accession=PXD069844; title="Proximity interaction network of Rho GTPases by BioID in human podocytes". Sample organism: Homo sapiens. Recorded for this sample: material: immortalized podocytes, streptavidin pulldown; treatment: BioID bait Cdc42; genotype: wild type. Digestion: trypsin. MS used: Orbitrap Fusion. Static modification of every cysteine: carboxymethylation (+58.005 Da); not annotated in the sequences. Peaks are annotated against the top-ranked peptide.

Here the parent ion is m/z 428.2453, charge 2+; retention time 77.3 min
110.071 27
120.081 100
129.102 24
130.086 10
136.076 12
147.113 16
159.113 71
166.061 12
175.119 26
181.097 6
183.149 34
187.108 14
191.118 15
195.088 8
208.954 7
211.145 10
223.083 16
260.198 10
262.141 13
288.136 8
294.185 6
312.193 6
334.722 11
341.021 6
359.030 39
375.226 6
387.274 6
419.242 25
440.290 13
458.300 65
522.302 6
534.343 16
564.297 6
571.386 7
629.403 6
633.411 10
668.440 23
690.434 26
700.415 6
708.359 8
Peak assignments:
175.119: y(1)
387.274: y(3)
534.343: y(4)
633.411: y(5)
690.434: y(6)
166.061: b(1)
223.083: b(2)
564.297: b(5)-H2O
195.088: a(2)
419.242: precursor-H2O++
110.071: immonium H
120.081: immonium F
Call: [Formyl]-HGVFLVR (0.85); alternatively something unlisted (0.15)
Mods: formylation on the N-terminus
Elemental formula: C40H62N12O9
Theoretical neutral mass: 854.4763 Da
Precursor mass error: -0.3 ppm
Matched intensity: 38%
Cleavages seen: 5 of 6
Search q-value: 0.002
Residues the ladder does not order: L5-V6